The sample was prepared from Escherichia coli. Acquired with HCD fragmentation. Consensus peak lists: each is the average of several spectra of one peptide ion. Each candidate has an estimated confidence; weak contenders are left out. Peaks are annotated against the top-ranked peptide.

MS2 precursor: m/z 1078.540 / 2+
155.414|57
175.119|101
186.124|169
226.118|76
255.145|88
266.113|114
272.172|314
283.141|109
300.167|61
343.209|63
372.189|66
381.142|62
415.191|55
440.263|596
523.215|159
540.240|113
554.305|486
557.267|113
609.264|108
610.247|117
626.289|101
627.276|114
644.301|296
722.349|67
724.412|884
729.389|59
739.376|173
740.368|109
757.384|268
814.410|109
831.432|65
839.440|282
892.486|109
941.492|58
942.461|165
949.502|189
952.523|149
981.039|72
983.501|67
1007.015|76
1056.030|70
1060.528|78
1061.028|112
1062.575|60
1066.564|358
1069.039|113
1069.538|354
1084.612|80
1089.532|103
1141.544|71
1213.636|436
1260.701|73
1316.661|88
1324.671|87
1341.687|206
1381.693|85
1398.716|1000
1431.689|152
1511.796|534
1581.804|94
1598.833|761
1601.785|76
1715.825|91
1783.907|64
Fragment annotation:
175.119 → y1
255.145 → y2-NH3
272.172 → y2
283.141 → internal NPA
343.209 → y3
440.263 → y4
540.240 → b5-H2O
554.305 → y5
627.276 → b6-H2O
724.412 → y7
839.440 → y8
952.523 → y9
1066.564 → y10
1069.538 → precursor-H2O²⁺
1213.636 → y11
1324.671 → y12-NH3
1341.687 → y12
1381.693 → y13-NH3
1398.716 → y13
1511.796 → y14
1581.804 → y15-NH3
1598.833 → y15
Suggested sequence: AADNK(+58.01)SLGQFNLDGINPAPR (confident, 99%)
Share of listed intensity explained: 62%
Taxon: Escherichia coli
Order not fixed by the main ion series: A1-K5, G14-I15